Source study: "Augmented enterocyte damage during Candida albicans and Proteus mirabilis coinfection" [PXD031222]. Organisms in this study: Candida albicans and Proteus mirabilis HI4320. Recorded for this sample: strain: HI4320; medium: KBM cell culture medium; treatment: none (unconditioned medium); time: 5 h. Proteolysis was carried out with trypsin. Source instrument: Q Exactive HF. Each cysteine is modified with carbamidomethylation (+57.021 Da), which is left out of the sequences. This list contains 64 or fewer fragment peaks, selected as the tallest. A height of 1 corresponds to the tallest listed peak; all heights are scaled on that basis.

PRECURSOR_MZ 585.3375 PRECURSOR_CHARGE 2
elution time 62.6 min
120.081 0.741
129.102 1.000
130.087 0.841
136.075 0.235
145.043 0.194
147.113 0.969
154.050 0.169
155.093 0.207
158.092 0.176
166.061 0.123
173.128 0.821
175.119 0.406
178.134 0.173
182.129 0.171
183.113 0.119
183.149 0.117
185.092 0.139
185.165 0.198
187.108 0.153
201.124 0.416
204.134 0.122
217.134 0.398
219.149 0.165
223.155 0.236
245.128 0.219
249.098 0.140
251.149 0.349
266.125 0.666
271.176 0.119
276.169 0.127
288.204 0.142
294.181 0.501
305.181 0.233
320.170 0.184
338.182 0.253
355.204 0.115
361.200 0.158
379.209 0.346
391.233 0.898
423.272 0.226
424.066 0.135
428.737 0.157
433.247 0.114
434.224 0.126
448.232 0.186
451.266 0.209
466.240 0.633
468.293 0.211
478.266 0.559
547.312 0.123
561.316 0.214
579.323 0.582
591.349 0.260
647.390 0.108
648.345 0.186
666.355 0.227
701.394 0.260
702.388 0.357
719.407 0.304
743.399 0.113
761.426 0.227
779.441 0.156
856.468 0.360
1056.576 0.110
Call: ISLHQISPFK
ID confidence: high, 99%
Elemental formula: C55H88N14O14
Calculated monoisotopic mass: 1168.6604 Da
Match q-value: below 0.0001
Taxon: Proteus mirabilis
Observed mass: 1168.660 Da
Residues whose order the peaks leave open: none
Peak identities: 120.081 = F immonium, 129.102 = y1-H2O, 130.087 = y1-NH3, 147.113 = y1, 173.128 = a2, 183.113 = b2-H2O, 185.092 = SP internal, 201.124 = b2, 217.134 = PF-CO internal, 223.155 = LH-CO internal, 245.128 = PF internal, 251.149 = LH internal, 266.125 = HQ internal, 276.169 = y2-H2O, 294.181 = y2, 320.170 = SLH-H2O internal, 338.182 = SLH internal, 379.209 = LHQ internal, 391.233 = y3, 423.272 = a4, 428.737 = y7²⁺, 451.266 = b4, 466.240 = SLHQ internal, 478.266 = y4, 561.316 = b5-H2O, 579.323 = b5, 591.349 = y5, 701.394 = y6-H2O, 702.388 = y6-NH3, 719.407 = y6, 761.426 = b7-H2O, 779.441 = b7, 856.468 = y7, 1056.576 = y9